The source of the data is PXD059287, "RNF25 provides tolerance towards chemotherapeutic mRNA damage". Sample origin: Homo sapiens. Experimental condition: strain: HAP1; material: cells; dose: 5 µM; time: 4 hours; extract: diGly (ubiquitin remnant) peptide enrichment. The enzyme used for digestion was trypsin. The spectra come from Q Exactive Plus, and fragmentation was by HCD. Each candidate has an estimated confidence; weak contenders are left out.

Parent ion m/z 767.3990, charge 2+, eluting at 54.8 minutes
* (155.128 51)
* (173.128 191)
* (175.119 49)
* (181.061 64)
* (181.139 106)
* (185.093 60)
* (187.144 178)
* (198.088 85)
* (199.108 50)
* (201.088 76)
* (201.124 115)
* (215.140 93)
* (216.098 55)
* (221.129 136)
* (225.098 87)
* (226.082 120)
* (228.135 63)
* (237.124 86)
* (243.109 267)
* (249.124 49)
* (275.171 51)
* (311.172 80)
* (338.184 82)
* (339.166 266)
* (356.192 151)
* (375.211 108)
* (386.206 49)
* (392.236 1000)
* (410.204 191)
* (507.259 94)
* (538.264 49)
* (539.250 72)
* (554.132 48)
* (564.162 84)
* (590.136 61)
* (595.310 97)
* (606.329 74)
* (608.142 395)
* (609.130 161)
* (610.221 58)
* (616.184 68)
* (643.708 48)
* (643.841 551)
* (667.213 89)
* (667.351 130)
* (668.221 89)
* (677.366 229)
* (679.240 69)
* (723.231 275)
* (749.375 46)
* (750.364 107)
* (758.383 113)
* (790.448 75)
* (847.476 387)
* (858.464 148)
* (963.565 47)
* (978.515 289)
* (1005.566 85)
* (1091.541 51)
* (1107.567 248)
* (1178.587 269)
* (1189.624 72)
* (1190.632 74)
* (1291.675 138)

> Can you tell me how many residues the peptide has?
A total of 14 residues.

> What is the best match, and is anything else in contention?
{"QNLAEMGLAVDPNR[Label:13C(6)]": "99%"}

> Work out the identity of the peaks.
{"y1+": 181.139, "internal AE": 201.088, "b2-H2O+": 225.098, "b2-NH3+": 226.082, "internal NL": 228.135, "b2+": 243.109, "b3-H2O+": 338.184, "b3-NH3+": 339.166, "b3+": 356.192, "y3-NH3+": 375.211, "y3+": 392.236, "b4-NH3+": 410.204, "y4+": 507.259, "b5-H2O+": 538.264, "b5-NH3+": 539.250, "y5+": 606.329, "y6+": 677.366, "precursor-H2O++": 758.383, "y7+": 790.448, "y8+": 847.476, "y9+": 978.515, "y10+": 1107.567, "y11+": 1178.587, "y12+": 1291.675}